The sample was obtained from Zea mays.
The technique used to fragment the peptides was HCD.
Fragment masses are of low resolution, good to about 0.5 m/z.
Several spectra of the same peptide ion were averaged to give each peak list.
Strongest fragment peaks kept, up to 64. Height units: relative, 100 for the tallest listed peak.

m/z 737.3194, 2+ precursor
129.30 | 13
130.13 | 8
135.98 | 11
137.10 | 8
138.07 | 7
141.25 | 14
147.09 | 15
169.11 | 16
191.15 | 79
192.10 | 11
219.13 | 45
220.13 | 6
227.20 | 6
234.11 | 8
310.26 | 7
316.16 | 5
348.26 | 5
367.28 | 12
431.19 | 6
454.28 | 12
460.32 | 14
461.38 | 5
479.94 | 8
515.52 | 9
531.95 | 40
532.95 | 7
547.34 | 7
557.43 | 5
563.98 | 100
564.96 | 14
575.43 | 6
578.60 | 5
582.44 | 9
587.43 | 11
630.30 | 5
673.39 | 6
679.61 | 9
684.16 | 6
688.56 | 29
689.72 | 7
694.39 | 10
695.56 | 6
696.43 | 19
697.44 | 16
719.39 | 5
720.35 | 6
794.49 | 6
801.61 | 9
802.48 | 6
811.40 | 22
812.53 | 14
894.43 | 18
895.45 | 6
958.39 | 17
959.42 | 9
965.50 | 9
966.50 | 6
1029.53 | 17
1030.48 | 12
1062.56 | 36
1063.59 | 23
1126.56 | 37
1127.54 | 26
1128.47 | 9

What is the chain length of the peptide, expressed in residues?
A total of 13 residues.

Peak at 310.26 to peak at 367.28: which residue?
Observed difference: 57.02. Matching residue: glycine (G). Residue mass: 57.02.

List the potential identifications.
AFEPAM[Oxidation]DNQSGYK
How sure: 0.99

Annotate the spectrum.
135.98 imm Y, 147.09 y1, 191.15 a2, 219.13 b2, 310.26 y2, 348.26 b3, 367.28 y3, 454.28 y4, 479.94 y8²⁺, 515.52 y9²⁺, 563.98 y10²⁺, 582.44 y5, 696.43 y6, 794.49 y7-NH3, 811.40 y7, 812.53 y7 isotope, 958.39 y8, 959.42 y8 isotope, 1029.53 y9, 1030.48 y9 isotope, 1126.56 y10, 1127.54 y10 isotope

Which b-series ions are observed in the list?
b2 and b3.